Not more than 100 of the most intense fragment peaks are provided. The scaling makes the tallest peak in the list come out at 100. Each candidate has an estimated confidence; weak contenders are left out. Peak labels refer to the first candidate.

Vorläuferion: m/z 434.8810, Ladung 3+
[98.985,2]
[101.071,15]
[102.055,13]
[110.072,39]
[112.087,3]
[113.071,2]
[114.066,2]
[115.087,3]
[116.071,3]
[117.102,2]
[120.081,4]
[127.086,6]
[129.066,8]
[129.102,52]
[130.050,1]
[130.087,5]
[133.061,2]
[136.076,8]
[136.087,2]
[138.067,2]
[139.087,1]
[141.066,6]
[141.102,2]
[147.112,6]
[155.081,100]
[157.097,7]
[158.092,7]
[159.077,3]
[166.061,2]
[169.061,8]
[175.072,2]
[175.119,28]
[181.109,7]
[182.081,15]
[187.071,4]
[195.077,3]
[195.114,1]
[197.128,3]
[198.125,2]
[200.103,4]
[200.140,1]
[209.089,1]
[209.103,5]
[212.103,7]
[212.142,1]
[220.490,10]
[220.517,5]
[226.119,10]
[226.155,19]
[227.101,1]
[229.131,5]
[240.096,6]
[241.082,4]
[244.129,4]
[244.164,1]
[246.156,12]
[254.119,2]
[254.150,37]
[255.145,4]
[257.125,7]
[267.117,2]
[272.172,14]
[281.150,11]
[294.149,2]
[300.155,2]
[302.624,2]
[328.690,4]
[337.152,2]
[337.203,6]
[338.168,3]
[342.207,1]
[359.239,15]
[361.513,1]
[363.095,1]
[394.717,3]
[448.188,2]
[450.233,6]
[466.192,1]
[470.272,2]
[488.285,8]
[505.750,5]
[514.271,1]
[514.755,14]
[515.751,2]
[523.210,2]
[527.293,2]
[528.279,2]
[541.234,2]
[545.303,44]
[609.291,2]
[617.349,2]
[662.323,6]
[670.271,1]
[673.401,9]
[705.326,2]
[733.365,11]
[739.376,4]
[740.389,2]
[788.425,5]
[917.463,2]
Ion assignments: y_5 at 545.30 | y_1 at 175.12 | imm Q at 101.07 | y_3 at 359.24 | y_9-NH3²⁺ at 514.76 | a_1 at 102.06 | y_2 at 246.16 | y_6 at 673.40 | b_2-H2O at 169.06 | y_4 at 488.29 | int GAQ at 257.13 | y_1-NH3 at 158.09 | y_8-H2O²⁺ at 450.23 | y_6²⁺ at 337.20 | b_3-H2O at 240.10 | y_2-NH3 at 229.13 | y_7 at 788.43 | b_2 at 187.07 | y_6-NH3²⁺ at 328.69 | y_7²⁺ at 394.72 | imm R-NH3 at 112.09 | a_2 at 159.08 | y_8 at 917.46 | y_5-H2O at 527.29 | y_4-H2O at 470.27 | y_5-NH3 at 528.28 | int GEI at 300.16
Sequence: EGAQEDKGEIAR
Match probability: 99%
Mods: none
Elemental formula: C52H87N17O22
Theoretical neutral mass: 1301.6212 Da
Error: +0.0 ppm
Matched intensity: 32%
Bonds covered: 9 of 11
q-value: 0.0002
Protein: CCT-beta (PF3D7_0306800, O97247)
Taxon: Plasmodium falciparum
Measured neutral mass: 1301.621 Da
Residues the ladder does not order: E1-G2, A3-Q4

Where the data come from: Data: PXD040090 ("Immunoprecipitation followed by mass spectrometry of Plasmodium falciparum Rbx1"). In terms of species, the sample is from Plasmodium falciparum 3D7. Sample conditions: genotype: episomal PfRbx1-myc expression; treatment: Myc-Trap immunoprecipitation; extract: anti-Myc immunoprecipitate eluate. The protease used was trypsin. Instrument used: Q Exactive HF. Fragmentation used: HCD.